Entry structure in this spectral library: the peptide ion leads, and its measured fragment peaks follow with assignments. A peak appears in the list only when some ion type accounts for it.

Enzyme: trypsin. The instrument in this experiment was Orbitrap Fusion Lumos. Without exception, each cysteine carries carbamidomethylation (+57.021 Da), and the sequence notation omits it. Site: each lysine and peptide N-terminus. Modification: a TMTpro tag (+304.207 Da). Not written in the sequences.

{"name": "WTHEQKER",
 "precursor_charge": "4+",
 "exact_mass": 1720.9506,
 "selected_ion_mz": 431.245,
 "mass": [110.071,175.119,239.114,267.108,305.214,365.204,377.545,463.298,491.294,497.286,565.814,574.331,592.341,607.831,616.339,819.454],
 "abundance": [76,28,5,5,22,20,32,25,54,100,62,22,54,4,40,4],
 "annotation": ["imm(H)","y(1)","internal TH","internal HE","tag ion","b(3)^2","y(6)^3","a(1)","b(1)","y(5)^2","y(6)^2","b(2)-H2O","b(2)","y(7)-NH3^2","y(7)^2","internal EQKE"]}
Match confidence: fairly confident, 90%

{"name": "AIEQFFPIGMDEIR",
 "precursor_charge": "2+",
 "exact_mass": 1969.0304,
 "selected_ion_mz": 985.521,
 "mass": [288.201,305.213,376.251,417.244,489.332,746.437,893.497,930.474,1224.614,1352.658,1594.791],
 "abundance": [54,66,60,58,64,89,52,100,49,55,41],
 "annotation": ["y(2)","tag ion","b(1)","y(3)","b(2)","b(4)","b(5)","y(8)","y(10)","y(11)","y(13)"]}
Match confidence: confident, 99%

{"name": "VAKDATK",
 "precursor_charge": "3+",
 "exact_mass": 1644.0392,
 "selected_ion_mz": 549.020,
 "mass": [305.213,376.286,404.281,451.318,454.313,475.320,511.827,547.344,552.367,621.388,623.402,738.429,1022.642],
 "abundance": [46,25,67,100,20,20,77,19,39,32,58,35,13],
 "annotation": ["tag ion","a(1)","b(1)","y(1)","b(3)^2","b(2)","b(4)^2","b(5)^2","y(2)","y(6)^2","y(3)","y(4)","b(4)"]}
Match confidence: confident, 99%

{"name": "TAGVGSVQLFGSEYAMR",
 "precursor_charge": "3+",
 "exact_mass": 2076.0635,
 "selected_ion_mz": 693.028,
 "mass": [120.080,175.118,214.155,228.134,242.149,289.132,306.159,360.169,377.196,406.261,421.171,477.298,523.231,534.320,540.258,592.280,605.392,633.388,669.301,690.410,749.447,756.333,759.430,777.441,795.341,813.353,848.513,858.499,876.509,942.413,943.399,960.422,1004.567,1073.506,1117.654,1183.554,1184.539,1201.562],
 "abundance": [9,10,7,8,4,6,5,4,8,9,3,13,3,64,22,3,8,40,10,40,10,17,79,76,4,92,6,12,29,3,4,100,24,48,2,4,12,27],
 "annotation": ["imm(F)","y(1)","internal QL-CO","internal VQ","internal QL","y(2)-NH3","y(2)","y(3)-NH3","y(3)","b(1)","internal FGSE","b(2)","y(4)-NH3","b(3)","y(4)","y(10)-H2O^2","a(4)","b(4)","y(5)","b(5)","a(6)","y(6)","b(6)-H2O","b(6)","y(7)-H2O","y(7)","a(7)","b(7)-H2O","b(7)","y(8)-H2O","y(8)-NH3","y(8)","b(8)","y(9)","b(9)","y(10)-H2O","y(10)-NH3","y(10)"]}
Match confidence: confident, 99%

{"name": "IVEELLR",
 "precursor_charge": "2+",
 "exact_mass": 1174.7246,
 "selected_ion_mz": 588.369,
 "mass": [175.119,271.176,288.203,305.214,358.160,384.260,390.302,401.286,418.298,471.243,517.366,530.328,646.407,659.368,747.457,758.438,775.450,860.537,888.534],
 "abundance": [85,23,15,22,18,12,29,55,53,9,24,69,43,12,9,41,100,6,55],
 "annotation": ["y(1)","y(2)-NH3","y(2)","tag ion","internal VEE","y(3)-NH3","a(1)","y(3)","b(1)","internal VEEL","b(2)","y(4)","b(3)","y(5)","a(4)","y(6)","b(4)","a(5)","b(5)"]}
Match confidence: confident, 99%

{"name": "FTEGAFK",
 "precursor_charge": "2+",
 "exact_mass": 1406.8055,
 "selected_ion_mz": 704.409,
 "mass": [305.214,424.287,451.319,452.283,553.330,598.387,654.376,669.425,682.371,726.446,739.393,782.437,810.430,855.488,929.505,956.536,957.498],
 "abundance": [49,35,100,90,41,70,13,30,60,89,46,24,92,34,19,82,53],
 "annotation": ["tag ion","a(1)","y(1)","b(1)","b(2)","y(2)","a(3)","y(3)","b(3)","y(4)","b(4)","a(5)","b(5)","y(5)","a(6)","y(6)","b(6)"]}
Match confidence: confident, 99%